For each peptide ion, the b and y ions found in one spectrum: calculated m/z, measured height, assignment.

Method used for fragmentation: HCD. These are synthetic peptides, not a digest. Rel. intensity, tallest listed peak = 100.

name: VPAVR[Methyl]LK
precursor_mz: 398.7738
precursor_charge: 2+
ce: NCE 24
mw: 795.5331
peaks:
- mz: 197.128
  height: 3
  assignment: "b2"
- mz: 300.713
  height: 1
  assignment: "y5(2+)"
- mz: 349.240
  height: 100
  assignment: "y6(2+)"
- mz: 529.382
  height: 3
  assignment: "y4"
- mz: 600.419
  height: 12
  assignment: "y5"
- mz: 697.472
  height: 9
  assignment: "y6"

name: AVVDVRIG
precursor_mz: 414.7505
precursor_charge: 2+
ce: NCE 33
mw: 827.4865
peaks:
- mz: 171.113
  height: 21
  assignment: "b2"
- mz: 189.123
  height: 2
  assignment: "y2"
- mz: 345.224
  height: 4
  assignment: "y3"
- mz: 444.293
  height: 100
  assignment: "y4"
- mz: 559.320
  height: 45
  assignment: "y5"
- mz: 658.388
  height: 53
  assignment: "y6"
- mz: 757.457
  height: 2
  assignment: "y7"

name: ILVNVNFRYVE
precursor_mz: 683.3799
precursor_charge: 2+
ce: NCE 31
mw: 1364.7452
peaks:
- mz: 148.060
  height: 8
  assignment: "y1"
- mz: 227.175
  height: 100
  assignment: "b2"
- mz: 247.129
  height: 5
  assignment: "y2"
- mz: 326.244
  height: 10
  assignment: "b3"
- mz: 440.287
  height: 9
  assignment: "b4"
- mz: 478.787
  height: 3
  assignment: "b8(2+)"
- mz: 539.355
  height: 3
  assignment: "b5"
- mz: 560.319
  height: 2
  assignment: "b9(2+)"
- mz: 566.293
  height: 10
  assignment: "y4"
- mz: 570.296
  height: 2
  assignment: "y9(2+)"
- mz: 713.362
  height: 16
  assignment: "y5"
- mz: 827.405
  height: 56
  assignment: "y6"
- mz: 926.473
  height: 32
  assignment: "y7"
- mz: 956.568
  height: 4
  assignment: "b8"
- mz: 1040.516
  height: 80
  assignment: "y8"
- mz: 1119.631
  height: 4
  assignment: "b9"
- mz: 1139.584
  height: 73
  assignment: "y9"
- mz: 1252.668
  height: 11
  assignment: "y10"

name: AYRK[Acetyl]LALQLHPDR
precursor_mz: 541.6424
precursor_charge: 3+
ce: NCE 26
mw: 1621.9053
peaks:
- mz: 175.119
  height: 25
  assignment: "y1"
- mz: 262.632
  height: 34
  assignment: "y4(2+)"
- mz: 319.174
  height: 17
  assignment: "y5(2+)"
- mz: 373.221
  height: 14
  assignment: "b6(2+)"
- mz: 383.204
  height: 4
  assignment: "y6(2+)"
- mz: 387.199
  height: 100
  assignment: "y3"
- mz: 429.763
  height: 11
  assignment: "b7(2+)"
- mz: 439.746
  height: 10
  assignment: "y7(2+)"
- mz: 493.793
  height: 45
  assignment: "b8(2+)"
- mz: 524.258
  height: 77
  assignment: "y4"
- mz: 550.335
  height: 19
  assignment: "b9(2+)"
- mz: 618.864
  height: 48
  assignment: "b10(2+)"
- mz: 637.342
  height: 55
  assignment: "y5"
- mz: 674.398
  height: 11
  assignment: "b5"
- mz: 724.904
  height: 32
  assignment: "b12(2+)"
- mz: 745.436
  height: 38
  assignment: "b6"
- mz: 765.400
  height: 24
  assignment: "y6"
- mz: 858.520
  height: 32
  assignment: "b7"
- mz: 878.484
  height: 6
  assignment: "y7"
- mz: 986.578
  height: 30
  assignment: "b8"
- mz: 1099.662
  height: 41
  assignment: "b9"

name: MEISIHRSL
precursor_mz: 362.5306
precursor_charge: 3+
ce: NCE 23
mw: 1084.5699
peaks:
- mz: 110.071
  height: 4
  assignment: "H immonium"
- mz: 132.102
  height: 2
  assignment: "y1"
- mz: 219.134
  height: 3
  assignment: "y2"
- mz: 256.651
  height: 16
  assignment: "y4(2+)"
- mz: 261.090
  height: 15
  assignment: "b2"
- mz: 313.193
  height: 14
  assignment: "y5(2+)"
- mz: 356.709
  height: 52
  assignment: "y6(2+)"
- mz: 375.235
  height: 19
  assignment: "y3"
- mz: 413.251
  height: 78
  assignment: "y7(2+)"
- mz: 461.206
  height: 1
  assignment: "b4"
- mz: 477.772
  height: 100
  assignment: "y8(2+)"
- mz: 512.294
  height: 59
  assignment: "y4"
- mz: 625.378
  height: 20
  assignment: "y5"
- mz: 712.410
  height: 69
  assignment: "y6"

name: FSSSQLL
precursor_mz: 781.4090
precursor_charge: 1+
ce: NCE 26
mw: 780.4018
peaks:
- mz: 132.102
  height: 2
  assignment: "y1"
- mz: 235.108
  height: 3
  assignment: "b2"
- mz: 245.186
  height: 2
  assignment: "y2"
- mz: 322.140
  height: 3
  assignment: "b3"
- mz: 373.245
  height: 11
  assignment: "y3"
- mz: 409.172
  height: 3
  assignment: "b4"
- mz: 460.277
  height: 6
  assignment: "y4"
- mz: 537.230
  height: 61
  assignment: "b5"
- mz: 547.309
  height: 9
  assignment: "y5"
- mz: 634.341
  height: 2
  assignment: "y6"
- mz: 650.314
  height: 100
  assignment: "b6"